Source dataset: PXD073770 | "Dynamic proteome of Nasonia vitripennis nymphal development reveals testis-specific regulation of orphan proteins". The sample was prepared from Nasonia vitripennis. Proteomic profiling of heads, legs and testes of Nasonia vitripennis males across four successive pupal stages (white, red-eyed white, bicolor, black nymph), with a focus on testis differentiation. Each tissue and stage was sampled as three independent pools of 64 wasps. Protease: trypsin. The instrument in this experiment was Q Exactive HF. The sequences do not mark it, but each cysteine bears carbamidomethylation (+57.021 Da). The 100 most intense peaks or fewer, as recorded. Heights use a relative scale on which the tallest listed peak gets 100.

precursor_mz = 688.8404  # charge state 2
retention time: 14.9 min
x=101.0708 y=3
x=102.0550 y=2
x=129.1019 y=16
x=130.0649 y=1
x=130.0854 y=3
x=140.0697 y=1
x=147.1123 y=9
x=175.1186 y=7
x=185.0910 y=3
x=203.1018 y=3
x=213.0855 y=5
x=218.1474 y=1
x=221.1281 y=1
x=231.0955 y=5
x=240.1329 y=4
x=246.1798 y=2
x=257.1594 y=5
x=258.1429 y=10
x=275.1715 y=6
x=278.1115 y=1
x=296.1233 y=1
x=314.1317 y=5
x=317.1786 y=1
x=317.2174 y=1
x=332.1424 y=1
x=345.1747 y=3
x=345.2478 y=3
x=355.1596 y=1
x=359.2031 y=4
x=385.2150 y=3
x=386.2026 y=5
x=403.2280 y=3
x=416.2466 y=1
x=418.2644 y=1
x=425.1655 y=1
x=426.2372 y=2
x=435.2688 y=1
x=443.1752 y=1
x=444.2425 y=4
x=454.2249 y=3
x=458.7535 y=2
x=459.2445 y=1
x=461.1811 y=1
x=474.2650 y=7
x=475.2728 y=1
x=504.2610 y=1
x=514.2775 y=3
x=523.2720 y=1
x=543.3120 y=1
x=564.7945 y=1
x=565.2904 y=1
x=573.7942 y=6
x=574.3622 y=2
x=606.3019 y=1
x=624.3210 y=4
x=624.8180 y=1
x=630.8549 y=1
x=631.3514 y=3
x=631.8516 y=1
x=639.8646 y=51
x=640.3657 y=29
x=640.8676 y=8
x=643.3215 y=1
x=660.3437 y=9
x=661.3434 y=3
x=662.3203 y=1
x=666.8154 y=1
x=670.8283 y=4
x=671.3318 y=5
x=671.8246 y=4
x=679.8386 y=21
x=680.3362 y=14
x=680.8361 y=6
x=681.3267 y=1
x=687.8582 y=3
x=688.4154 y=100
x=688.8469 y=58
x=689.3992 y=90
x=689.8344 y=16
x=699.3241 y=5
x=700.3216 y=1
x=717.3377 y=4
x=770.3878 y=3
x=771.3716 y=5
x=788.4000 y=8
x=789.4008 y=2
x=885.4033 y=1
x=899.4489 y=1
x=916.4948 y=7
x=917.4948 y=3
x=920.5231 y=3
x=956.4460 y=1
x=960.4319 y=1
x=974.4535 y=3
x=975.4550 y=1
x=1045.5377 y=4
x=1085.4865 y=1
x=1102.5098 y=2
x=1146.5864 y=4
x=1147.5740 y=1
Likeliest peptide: ETTEKQWAQQK
Match confidence: 0.90
Mods: none
Calculated mass: 1375.6732 Da
Explained intensity: 33%
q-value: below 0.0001
Source protein: Troponin T (A0A7M7QA75)
Location: 330-340
Taxon: Nasonia vitripennis
Explained peaks: 679.8386 is precursor-H2O^2+, 129.1019 is y1-H2O, 680.3362 is precursor-H2O^2+ iso1, 258.1429 is y2-NH3, 147.1123 is y1, 660.3437 is y5, 788.4000 is y6, 474.2650 is y4, 916.4948 is y7, 573.7942 is y9^2+, 275.1715 is y2, 680.8361 is precursor-H2O^2+ iso2, 257.1594 is y2-H2O, 314.1317 is b3-H2O, 771.3716 is y6-NH3, 699.3241 is b6-H2O, 386.2026 is y3-NH3, 231.0955 is b2, 213.0855 is b2-H2O, 624.3210 is y10^2+, 1146.5864 is y9, 1045.5377 is y8, 717.3377 is b6, 130.0854 is y1-NH3, 974.4535 is b8, 203.1018 is a2, 101.0708 is immonium Q, 661.3434 is y5 iso1, 514.2775 is int(KQWA), 385.2150 is y3-H2O, 917.4948 is y7 iso1, 403.2280 is y3, 789.4008 is y6 iso1, 1102.5098 is b9, 458.7535 is y7^2+, 102.0550 is a1, 523.2720 is y8^2+, 475.2728 is y4 iso1, 443.1752 is b4-H2O, 624.8180 is y10^2+ iso1, 564.7945 is y9-H2O^2+, 643.3215 is y5-NH3, 956.4460 is b8-H2O, 461.1811 is b4, 1085.4865 is b9-NH3, 885.4033 is b7-H2O, 700.3216 is b6-H2O iso1, 332.1424 is b3, 975.4550 is b8 iso1